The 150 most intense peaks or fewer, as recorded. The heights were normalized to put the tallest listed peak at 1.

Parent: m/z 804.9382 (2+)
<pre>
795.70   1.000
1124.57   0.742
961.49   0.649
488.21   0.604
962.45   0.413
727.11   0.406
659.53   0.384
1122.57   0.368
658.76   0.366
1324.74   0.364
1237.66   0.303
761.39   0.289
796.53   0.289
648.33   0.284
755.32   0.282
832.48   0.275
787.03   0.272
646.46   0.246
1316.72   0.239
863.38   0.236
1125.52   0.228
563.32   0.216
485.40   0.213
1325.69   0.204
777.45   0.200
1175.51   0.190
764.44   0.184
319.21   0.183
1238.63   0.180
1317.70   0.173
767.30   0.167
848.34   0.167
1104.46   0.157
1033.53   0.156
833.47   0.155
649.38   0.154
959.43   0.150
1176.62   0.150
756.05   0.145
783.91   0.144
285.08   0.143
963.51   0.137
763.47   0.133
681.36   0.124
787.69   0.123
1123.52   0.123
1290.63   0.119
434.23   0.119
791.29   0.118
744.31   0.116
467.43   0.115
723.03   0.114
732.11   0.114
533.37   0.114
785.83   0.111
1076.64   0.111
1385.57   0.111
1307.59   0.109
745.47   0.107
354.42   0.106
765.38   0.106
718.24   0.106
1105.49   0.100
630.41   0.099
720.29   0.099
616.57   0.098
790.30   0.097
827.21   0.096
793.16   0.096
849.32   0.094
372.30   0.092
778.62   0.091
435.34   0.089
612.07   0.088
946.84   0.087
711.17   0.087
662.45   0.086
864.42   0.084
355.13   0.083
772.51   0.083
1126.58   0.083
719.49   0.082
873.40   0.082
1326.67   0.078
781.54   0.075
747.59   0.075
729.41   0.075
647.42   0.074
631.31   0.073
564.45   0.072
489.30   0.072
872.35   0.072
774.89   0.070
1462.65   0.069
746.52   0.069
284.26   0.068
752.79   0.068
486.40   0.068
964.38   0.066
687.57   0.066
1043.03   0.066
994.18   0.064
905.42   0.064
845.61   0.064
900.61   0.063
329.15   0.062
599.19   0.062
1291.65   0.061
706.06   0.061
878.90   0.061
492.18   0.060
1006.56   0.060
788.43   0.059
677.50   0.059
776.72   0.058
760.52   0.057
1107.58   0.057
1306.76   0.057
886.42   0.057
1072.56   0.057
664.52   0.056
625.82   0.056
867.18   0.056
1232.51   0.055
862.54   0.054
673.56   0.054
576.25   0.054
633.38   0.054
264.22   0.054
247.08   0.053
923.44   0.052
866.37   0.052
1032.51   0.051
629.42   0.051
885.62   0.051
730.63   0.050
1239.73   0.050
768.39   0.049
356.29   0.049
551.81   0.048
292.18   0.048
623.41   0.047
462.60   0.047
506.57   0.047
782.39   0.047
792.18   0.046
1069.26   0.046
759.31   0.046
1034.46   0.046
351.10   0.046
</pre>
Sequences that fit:
1. VGKSLYEADLVDTAK - 99%
Modified residues: none
Elemental formula: C71H117N17O25
Theoretical neutral mass: 1607.8407 Da
Explained intensity: 39%
Precursor neutral mass: 1607.862 Da
Fragment assignments:
- b3+, 285.08
- y3+, 319.21
- b4-NH3+, 355.13
- b4+, 372.30
- y4+, 434.23
- b5+, 485.40
- b5+ 13C, 486.40
- y5+, 533.37
- y6-NH3+, 629.42
- b6-H2O+, 630.41
- y6+, 646.46
- y6+ 13C, 647.42
- b6+, 648.33
- b6+ 13C, 649.38
- y13++, 727.11
- y7+, 761.39
- b7+, 777.45
- b7+ 13C, 778.62
- prec-H2O++, 795.70
- y8+, 832.48
- y8+ 13C, 833.47
- y9+, 961.49
- y9+ 13C, 962.45
- b10+, 1076.64
- y10-NH3+, 1107.58
- y10+, 1124.57
- y10+ 13C, 1125.52
- y11+, 1237.66
- y11+ 13C, 1238.63
- b12+, 1290.63
- b12+ 13C, 1291.65
- y12-H2O+, 1306.76
- y12+, 1324.74
- y12+ 13C, 1325.69

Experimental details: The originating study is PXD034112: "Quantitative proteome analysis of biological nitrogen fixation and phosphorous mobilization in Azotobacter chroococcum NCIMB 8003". Conditions of this sample: organism: Azotobacter chroococcum; strain: NCIMB 8003; material: cells. For digestion, trypsin was used. The fragmentation method was CID, and the measurements were made on Orbitrap Fusion. Fragment masses are of low resolution, good to about 0.5 m/z.